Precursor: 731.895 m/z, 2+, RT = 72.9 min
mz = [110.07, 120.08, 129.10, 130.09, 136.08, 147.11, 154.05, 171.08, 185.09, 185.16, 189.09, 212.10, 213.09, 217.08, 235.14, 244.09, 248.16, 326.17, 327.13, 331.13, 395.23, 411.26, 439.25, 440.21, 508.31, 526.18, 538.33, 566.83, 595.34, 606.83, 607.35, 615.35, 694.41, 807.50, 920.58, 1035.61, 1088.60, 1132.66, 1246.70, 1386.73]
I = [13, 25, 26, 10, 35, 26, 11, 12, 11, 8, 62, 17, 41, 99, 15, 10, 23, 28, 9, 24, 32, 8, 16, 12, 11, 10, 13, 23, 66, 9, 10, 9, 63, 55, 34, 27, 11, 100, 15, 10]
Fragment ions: y1+ +K (147.11) | y2+ +T (248.16) | y3+ +F (395.23) | y5+ +SI (595.34) | y6+ +V (694.41) | y7+ +L (807.50) | y8+ +L (920.58) | y9+ +D (1035.61) | y10+ +P (1132.66) | y10++ (566.83) | y11+ +N (1246.70) | b2+ +SE (217.08) | b3+ +N (331.13) | y1-H2O+ (129.10) | y1-NH3+ (130.09) | b5-NH3+ (526.18) | a2+ (189.09) | int PD-CO (185.09) | int NP (212.10) | int PD (213.09) | int EN (244.09) | int PDL (326.17) | int NPD (327.13) | int PDLL (439.25) | int PDLLV (538.33) | immonium F (120.08)
Match: SENPDLLVSIFTK
ID confidence: firm
Backbone bonds with an ion: 10 of 12; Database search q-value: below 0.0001; Neutral mass: 1461.775 Da

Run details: Sample source (organism): Maribacter sp. MAR_2009_72. Cells pelleted, bead-beating lysis, short SDS-PAGE run, in-gel trypsin digestion, C18 desalting; EASY-nLC 1200 with self-packed C18 column, 85 min gradient, Q Exactive HF data-dependent top 15 acquisition, label-free quantification. The sample: strain: MAR_2009_72 (DSM 29384); material: cells; medium: HaHa_100V with 0.3 g/L casamino acids; treatment: galactose; dose: 2 g/L; time: harvest at OD600 0.25. The digest was prepared with trypsin. Instrument used: Q Exactive HF. Fragmentation used: HCD.